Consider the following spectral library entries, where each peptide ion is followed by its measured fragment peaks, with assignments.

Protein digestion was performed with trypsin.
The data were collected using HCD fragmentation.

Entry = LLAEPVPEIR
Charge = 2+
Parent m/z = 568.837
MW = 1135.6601
mass;norm. int.;label
86.096;0.30;imm L/I
120.072;0.07;
120.080;0.94;
129.102;0.20;
130.086;0.07;
136.075;0.20;
147.112;0.23;
157.133;0.47;
175.118;0.17;y1
178.256;0.13;
185.128;0.32;
187.106;0.09;
197.128;0.13;
199.180;0.45;a2
201.086;0.12;
201.123;0.19;
213.161;0.09;
216.140;0.07;
217.097;0.28;
227.175;0.48;b2
234.122;0.08;
244.166;0.10;
245.092;0.23;
256.165;0.22;
262.118;0.30;
262.145;0.07;
288.203;0.08;y2
298.212;0.24;b3
333.177;0.16;
399.265;0.07;
431.194;0.21;
434.224;0.47;
437.214;0.07;
448.218;0.07;
514.298;0.24;y4
547.309;0.38;
599.375;0.13;
655.358;0.08;
657.827;0.08;
660.393;0.74;
663.354;0.09;
688.374;0.08;
690.378;0.12;
710.420;1.00;y6
715.360;0.07;
754.426;0.08;
759.457;0.16;
767.358;0.44;
828.467;0.18;
837.445;0.16;
839.460;0.19;y7
856.504;0.09;
873.505;0.09;
874.492;0.56;
880.438;0.11;
890.475;0.12;
910.498;0.67;y8
920.447;0.09;
951.473;0.30;
952.489;0.15;
953.505;0.08;
971.505;0.09;
988.532;0.31;
1023.571;0.07;
How sure: very strong, 99%